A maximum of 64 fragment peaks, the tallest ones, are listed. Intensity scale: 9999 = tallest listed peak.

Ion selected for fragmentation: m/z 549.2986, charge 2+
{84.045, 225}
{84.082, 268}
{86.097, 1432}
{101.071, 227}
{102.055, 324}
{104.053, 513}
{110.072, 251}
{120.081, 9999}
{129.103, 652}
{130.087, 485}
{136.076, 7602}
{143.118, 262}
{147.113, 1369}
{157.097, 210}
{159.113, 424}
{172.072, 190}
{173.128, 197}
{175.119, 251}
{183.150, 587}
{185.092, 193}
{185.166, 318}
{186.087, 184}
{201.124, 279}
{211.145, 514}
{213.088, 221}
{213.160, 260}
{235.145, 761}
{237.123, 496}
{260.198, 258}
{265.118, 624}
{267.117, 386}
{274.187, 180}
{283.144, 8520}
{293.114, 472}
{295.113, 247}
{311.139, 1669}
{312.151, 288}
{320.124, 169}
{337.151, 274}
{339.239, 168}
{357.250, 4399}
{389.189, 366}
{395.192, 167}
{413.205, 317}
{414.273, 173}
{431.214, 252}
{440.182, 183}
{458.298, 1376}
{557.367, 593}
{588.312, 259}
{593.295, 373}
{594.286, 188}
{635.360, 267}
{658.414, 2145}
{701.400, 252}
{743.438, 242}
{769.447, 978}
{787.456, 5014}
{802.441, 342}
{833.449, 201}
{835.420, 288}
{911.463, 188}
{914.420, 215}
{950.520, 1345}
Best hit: FYETVTPIK (almost certain)
PTMs: none
Chemical formula: C53H80N10O15
Monoisotopic mass: 1096.5805 Da
Intensity explained: 84%
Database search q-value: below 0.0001
Taxon: Photorhabdus laumondii
Observed mass: 1096.583 Da
Order not shown by the fragments: none
Peak annotations:
{84.045, 225} E-H2O immonium
{84.082, 268} K-NH3 immonium
{86.097, 1432} L/I immonium
{101.071, 227} unknown
{102.055, 324} E immonium
{104.053, 513} unknown
{110.072, 251} unknown
{120.081, 9999} F immonium
{129.103, 652} y1-H2O
{130.087, 485} y1-NH3
{136.076, 7602} Y immonium
{143.118, 262} unknown
{147.113, 1369} y1
{157.097, 210} unknown
{159.113, 424} unknown
{172.072, 190} unknown
{173.128, 197} TV-CO internal
{175.119, 251} unknown
{183.150, 587} PI-CO internal
{185.092, 193} unknown
{185.166, 318} unknown
{186.087, 184} unknown
{201.124, 279} TV internal
{211.145, 514} PI internal
{213.088, 221} unknown
{213.160, 260} unknown
{235.145, 761} unknown
{237.123, 496} unknown
{260.198, 258} y2
{265.118, 624} YE-CO internal
{267.117, 386} unknown
{274.187, 180} unknown
{283.144, 8520} a2
{293.114, 472} YE internal
{295.113, 247} unknown
{311.139, 1669} b2
{312.151, 288} unknown
{320.124, 169} unknown
{337.151, 274} unknown
{339.239, 168} y3-H2O
{357.250, 4399} y3
{389.189, 366} unknown
{395.192, 167} unknown
{413.205, 317} unknown
{414.273, 173} unknown
{431.214, 252} ETVT internal
{440.182, 183} b3
{458.298, 1376} y4
{557.367, 593} y5
{588.312, 259} unknown
{593.295, 373} unknown
{594.286, 188} unknown
{635.360, 267} unknown
{658.414, 2145} y6
{701.400, 252} unknown
{743.438, 242} unknown
{769.447, 978} y7-H2O
{787.456, 5014} y7
{802.441, 342} unknown
{833.449, 201} unknown
{835.420, 288} unknown
{911.463, 188} unknown
{914.420, 215} unknown
{950.520, 1345} y8

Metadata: Organism(s): Photorhabdus laumondii. The proteins had been digested by trypsin. Acquisition was done on Q Exactive.